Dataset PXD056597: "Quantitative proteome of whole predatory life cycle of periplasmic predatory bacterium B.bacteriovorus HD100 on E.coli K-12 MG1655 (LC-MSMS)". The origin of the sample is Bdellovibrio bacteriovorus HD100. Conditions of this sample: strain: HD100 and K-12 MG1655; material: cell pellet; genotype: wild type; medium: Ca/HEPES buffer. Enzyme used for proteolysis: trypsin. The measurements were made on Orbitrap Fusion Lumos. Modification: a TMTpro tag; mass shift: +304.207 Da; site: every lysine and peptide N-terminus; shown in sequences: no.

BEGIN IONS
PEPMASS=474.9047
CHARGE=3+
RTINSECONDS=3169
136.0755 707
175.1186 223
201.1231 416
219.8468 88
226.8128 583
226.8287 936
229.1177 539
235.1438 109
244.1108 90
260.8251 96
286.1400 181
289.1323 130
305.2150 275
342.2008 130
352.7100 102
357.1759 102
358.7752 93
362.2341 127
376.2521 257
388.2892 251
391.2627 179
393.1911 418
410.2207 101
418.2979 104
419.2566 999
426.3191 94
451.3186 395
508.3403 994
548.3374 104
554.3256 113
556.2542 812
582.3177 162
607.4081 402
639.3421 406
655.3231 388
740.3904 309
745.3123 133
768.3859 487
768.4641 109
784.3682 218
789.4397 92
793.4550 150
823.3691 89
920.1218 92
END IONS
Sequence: NYGEVYSMR
Confidence: firm
Molecular formula: C56[13C]7H96N14[15N]2O19S
Theoretical neutral mass: 1421.6934 Da
Precursor error: -0.8 ppm
Explained intensity: 55%
Bond coverage: 7 of 8
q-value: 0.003
Source protein: PorV/PorQ family protein (Bd3145, Q6MIL0)
Measured neutral mass: 1421.692 Da
Fragment ions: {"175.1186": "y(1) +R", "393.1911": "y(3) +SM", "556.2542": "y(4) +Y", "655.3231": "y(5) +V", "784.3682": "y(6) +E", "419.2566": "b(1) +N", "582.3177": "b(2) +Y", "639.3421": "b(3) +G", "768.3859": "b(4) +E", "289.1323": "y(2)-NH3", "823.3691": "y(7)-H2O", "391.2627": "a(1)", "554.3256": "a(2)", "740.3904": "a(4)", "201.1231": "int EV-CO", "229.1177": "int EV", "286.1400": "int GEV", "136.0755": "imm(Y)", "305.2150": "intact tag"}